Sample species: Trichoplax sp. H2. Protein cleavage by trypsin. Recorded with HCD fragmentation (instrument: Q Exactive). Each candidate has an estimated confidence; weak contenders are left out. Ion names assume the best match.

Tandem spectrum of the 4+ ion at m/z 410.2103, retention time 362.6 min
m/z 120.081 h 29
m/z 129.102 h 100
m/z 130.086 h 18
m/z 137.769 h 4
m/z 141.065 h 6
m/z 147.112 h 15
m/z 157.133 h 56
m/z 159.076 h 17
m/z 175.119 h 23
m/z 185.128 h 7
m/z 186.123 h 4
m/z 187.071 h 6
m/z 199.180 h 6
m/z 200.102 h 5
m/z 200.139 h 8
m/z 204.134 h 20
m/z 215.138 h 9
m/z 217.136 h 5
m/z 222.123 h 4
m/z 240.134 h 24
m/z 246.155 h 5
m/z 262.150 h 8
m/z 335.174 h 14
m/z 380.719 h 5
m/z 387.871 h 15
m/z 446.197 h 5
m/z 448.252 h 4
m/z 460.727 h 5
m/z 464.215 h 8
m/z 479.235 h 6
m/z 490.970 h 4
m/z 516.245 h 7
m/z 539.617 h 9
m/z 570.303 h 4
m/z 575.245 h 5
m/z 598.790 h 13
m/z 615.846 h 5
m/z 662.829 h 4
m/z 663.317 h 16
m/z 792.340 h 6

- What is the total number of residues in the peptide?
  Number of residues: 14.

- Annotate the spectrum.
  129.102: y1-18
157.133: a2
120.081: imm(F)
204.134: y2
130.086: y1-17
663.317: y6
147.112: y1
335.174: y3
598.790: y10^2+
464.215: y4
516.245: y9-18^2+
185.128: b2
792.340: y7
460.727: y8^2+
200.102: int. AQ
575.245: y5-17
662.829: y11^2+
186.123: y2-18

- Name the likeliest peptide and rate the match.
  AIEKFEKEAQEMGK [confident, 99%]

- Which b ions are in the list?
  b2.

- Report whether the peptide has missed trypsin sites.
  2 in total, after K4 and K7.

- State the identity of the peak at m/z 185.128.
  The ion observed at m/z 185.128 is b2. It represents the first 2 residues (AI), charge 1+.

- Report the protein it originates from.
  Elongation factor 1-alpha (TRIADDRAFT_36635, B3S9Z1, Trichoplax adhaerens), residues 38 to 51 (shared; other genes: 1).